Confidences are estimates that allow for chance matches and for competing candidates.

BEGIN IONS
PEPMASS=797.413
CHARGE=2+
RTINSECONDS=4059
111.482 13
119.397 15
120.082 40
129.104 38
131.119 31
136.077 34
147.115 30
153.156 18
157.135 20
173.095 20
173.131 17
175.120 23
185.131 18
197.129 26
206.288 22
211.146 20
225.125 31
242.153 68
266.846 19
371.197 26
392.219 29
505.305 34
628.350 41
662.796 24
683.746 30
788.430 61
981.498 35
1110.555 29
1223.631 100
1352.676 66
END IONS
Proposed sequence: LQELEDDFVIGSTK
Est. probability: 0.90
Mods: none | Molecular formula: C70H112N16O26 | Monoisotopic mass: 1592.7934 Da | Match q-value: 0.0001
Identified fragments: {"147.115": "y1 +K", "392.219": "y4 +GST", "505.305": "y5 +I", "981.498": "y9", "1110.555": "y10 +E", "1223.631": "y11 +L", "1352.676": "y12 +E", "242.153": "b2 +LQ", "371.197": "b3 +E", "129.104": "y1-18", "225.125": "b2-17", "120.082": "immonium F"}

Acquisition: Cleaved with trypsin. The mass spectrometer used was Orbitrap Fusion, with HCD as the fragmentation method.